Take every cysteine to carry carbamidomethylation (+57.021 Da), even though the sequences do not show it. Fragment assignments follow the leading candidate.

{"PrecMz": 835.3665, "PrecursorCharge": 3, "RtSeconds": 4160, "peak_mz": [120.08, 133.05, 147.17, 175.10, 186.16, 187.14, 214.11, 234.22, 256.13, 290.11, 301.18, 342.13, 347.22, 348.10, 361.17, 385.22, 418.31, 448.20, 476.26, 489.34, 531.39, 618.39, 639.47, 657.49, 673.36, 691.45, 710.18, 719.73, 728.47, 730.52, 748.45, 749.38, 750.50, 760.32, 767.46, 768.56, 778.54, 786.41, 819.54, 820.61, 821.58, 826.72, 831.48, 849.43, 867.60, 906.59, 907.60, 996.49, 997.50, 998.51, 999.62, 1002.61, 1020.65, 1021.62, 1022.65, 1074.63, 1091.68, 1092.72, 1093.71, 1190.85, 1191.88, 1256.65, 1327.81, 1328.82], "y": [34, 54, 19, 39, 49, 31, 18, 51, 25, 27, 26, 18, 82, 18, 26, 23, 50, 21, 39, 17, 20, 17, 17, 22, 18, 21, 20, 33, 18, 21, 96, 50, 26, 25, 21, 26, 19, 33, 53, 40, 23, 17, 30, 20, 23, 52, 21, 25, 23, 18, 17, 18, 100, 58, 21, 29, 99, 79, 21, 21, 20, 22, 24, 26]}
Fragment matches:
y1+ +K 147.17
y2+ +S 234.22
y4+ +AL 418.31
y5+ +I 531.39
y6+ +C 691.45
y7+ +G 748.45
y8+ +A 819.54
y9+ +S 906.59
y10+ +N 1020.65
y11+ +A 1091.68
y12+ +V 1190.85
b3+ +DAC 347.22
b4+ +E 476.26
b9+ 849.43
b10+ +F 996.49
y7-H2O+ 730.52
y10-H2O+ 1002.61
y11-NH3+ 1074.63
b8-H2O+ 760.32
b9-H2O+ 831.48
a4+ 448.20
Imm-F 120.08
y7+ iso1 749.38
y10+ iso1 1021.62
y11+ iso1 1092.72
Best hit: DACESGGTAFCGTVANSAGCIALSK
Confidence: 99%
Other candidates: nothing close
Mass error: -0.0 ppm
Share of listed intensity explained: 54%
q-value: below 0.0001
Source protein: Microneme protein MIC7 (MIC7, A0A125YX17)
Protein positions: 8-32

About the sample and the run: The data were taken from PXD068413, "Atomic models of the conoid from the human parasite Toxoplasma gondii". Organism of origin: Toxoplasma gondii. Protein cleavage by trypsin. The instrument was Orbitrap Eclipse. MS2 resolution: low (0.5 m/z tolerance).